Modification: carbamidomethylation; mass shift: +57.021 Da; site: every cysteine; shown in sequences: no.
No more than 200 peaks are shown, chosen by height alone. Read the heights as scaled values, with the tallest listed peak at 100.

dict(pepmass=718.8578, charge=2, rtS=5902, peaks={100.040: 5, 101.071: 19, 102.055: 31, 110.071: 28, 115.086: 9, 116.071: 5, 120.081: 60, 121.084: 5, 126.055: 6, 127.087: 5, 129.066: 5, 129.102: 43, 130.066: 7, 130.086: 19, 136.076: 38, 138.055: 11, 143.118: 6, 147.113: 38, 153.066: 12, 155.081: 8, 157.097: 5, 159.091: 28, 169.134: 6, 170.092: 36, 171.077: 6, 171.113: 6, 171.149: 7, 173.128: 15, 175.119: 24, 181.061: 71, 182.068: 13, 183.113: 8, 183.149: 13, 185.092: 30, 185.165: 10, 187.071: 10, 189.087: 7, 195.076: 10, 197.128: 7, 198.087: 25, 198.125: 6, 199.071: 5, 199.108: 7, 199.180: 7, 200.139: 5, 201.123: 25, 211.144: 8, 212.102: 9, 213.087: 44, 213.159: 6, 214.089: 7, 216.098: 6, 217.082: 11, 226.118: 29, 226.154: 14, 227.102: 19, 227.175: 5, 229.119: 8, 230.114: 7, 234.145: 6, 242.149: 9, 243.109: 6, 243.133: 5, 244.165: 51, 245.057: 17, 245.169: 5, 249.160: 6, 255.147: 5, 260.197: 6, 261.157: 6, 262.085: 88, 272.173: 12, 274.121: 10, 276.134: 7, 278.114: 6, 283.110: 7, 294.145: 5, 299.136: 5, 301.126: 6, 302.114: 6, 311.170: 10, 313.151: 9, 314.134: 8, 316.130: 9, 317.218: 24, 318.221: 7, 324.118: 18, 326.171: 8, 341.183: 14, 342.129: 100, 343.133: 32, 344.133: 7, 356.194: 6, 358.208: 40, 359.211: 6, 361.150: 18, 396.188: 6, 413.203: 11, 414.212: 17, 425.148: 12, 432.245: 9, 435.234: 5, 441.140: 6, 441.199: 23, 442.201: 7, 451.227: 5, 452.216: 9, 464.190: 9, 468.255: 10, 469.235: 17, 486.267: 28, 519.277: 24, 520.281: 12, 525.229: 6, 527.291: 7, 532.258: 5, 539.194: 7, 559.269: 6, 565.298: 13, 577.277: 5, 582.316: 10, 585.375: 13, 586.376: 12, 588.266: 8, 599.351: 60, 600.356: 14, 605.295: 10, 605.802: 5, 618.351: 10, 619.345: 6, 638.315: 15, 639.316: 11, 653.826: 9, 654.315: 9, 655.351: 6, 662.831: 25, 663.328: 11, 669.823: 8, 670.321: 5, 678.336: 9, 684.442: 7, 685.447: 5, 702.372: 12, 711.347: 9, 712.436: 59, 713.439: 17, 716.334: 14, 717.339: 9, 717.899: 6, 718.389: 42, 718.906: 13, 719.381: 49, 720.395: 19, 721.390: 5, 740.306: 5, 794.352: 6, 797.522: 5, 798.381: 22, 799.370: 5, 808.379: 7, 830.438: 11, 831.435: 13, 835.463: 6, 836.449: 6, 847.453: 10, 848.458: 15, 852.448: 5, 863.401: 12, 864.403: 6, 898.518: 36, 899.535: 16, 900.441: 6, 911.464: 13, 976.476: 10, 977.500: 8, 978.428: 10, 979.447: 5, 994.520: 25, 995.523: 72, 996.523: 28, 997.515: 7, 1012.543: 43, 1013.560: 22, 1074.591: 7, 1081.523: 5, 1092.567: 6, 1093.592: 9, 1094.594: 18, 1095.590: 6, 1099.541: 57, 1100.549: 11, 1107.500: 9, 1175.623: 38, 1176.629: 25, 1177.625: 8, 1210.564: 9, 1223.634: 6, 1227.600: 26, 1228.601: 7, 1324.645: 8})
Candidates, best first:
* NM[+15.9949]YNWLLQNPK	90%
Intensity explained: 31%
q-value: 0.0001
Protein match: Auxilin (Dnajc6, Q80TZ3)
Location: 172-182
Neutral mass: 1435.701 Da
Residues whose order the peaks leave open: N1-M2
Assigned peaks: b2 = 262.085 | y8-17 = 995.523 | y5 = 599.351 | y6 = 712.436 | y2 = 244.165 | y1-18 = 129.102 | y3 = 358.208 | y1 = 147.113 | immonium Y = 136.076 | y9 = 1175.623 | y7 = 898.518 | immonium W = 159.091 | y8-17 M+1 = 996.523 | y4 = 486.267 | b2-64 = 198.087 | y9 M+1 = 1176.629 | y1-17 = 130.086 | immonium Q = 101.071 | b3-64 = 361.150 | b2-17 = 245.057 | internal NWL = 414.212 | y6 M+1 = 713.439 | y3-17 = 341.183 | y2-18 = 226.154 | y5 M+1 = 600.356 | b3 = 425.148 | y4-18 = 468.255 | internal YNW = 464.190 | y9 M+2 = 1177.625 | b4 = 539.194 | internal LQN = 356.194 | y3 M+1 = 359.211 | internal YNWL = 577.277 | y2 M+1 = 245.169
Apparently also in the isolation window: IPQSTLSEFYPR [z=2] - y1 = 175.119 | b2 = 211.144 | y2 = 272.173 | y3 = 435.234 | y5 = 711.347 | y6 = 798.381 | y7 = 911.464 | y9 = 1099.541 | y10 = 1227.600 | y11 = 1324.645

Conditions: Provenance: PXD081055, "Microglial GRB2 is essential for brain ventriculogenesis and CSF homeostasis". The sample was prepared from Mus musculus. Sample conditions: material: whole brain; genotype: microglia-specific Grb2 knockout (Cx3cr1-Cre Grb2 fl/fl); health: hydrocephalus. The proteins underwent trypsin digestion. Acquired on Q Exactive Plus with HCD.